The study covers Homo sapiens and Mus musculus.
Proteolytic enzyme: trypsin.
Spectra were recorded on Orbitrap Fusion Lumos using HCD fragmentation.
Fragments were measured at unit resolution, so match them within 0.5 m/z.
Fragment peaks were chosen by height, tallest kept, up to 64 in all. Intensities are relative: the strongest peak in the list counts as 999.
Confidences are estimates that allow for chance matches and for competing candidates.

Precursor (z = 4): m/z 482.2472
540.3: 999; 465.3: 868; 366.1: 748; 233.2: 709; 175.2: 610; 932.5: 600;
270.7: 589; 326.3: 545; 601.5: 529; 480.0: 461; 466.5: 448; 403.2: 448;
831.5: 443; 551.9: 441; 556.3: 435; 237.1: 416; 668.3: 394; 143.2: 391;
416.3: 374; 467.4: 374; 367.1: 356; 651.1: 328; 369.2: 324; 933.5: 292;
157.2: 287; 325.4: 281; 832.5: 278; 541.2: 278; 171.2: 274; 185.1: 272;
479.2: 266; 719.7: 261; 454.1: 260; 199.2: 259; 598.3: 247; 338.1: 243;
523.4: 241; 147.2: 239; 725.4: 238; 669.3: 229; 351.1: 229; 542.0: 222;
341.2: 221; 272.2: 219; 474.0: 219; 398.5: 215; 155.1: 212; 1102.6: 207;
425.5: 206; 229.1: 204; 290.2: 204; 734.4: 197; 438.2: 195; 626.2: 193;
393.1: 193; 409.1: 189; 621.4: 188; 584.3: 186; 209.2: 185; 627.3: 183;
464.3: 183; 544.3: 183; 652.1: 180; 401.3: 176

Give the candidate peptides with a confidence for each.
FIC(+125.05)HVVGITYQHIDR, 99%

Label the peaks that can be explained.
540.3 is y4+; 233.2 is a2+; 175.2 is y1+; 932.5 is y7+; 270.7 is y4++; 601.5 is y10++; 480.0 is y12+++; 403.2 is y3+; 831.5 is y6+; 551.9 is y9++; 556.3 is y13+++; 668.3 is y5+; 416.3 is y6++; 651.1 is y11++; 933.5 is y7+ M+1; 157.2 is y1-H2O+; 832.5 is y6+ M+1; 541.2 is y4+ M+1; 719.7 is y12++; 598.3 is a4+; 523.4 is y8++; 725.4 is b5+; 272.2 is y2-H2O+; 1102.6 is y9+; 290.2 is y2+; 626.2 is b4+; 401.3 is y10+++

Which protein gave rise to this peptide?
Eukaryotic translation initiation factor 3 subunit K (EIF3K, Q9UBQ5, Homo sapiens), residues 141 to 155; it is shared, with other genes numbering 1.

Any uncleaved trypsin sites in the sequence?
Count: 0.

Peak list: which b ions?
b4 and b5.

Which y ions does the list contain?
y1, y2, y3, y4, y5, y6, y7, y8, y9, y10, y11, y12 and y13.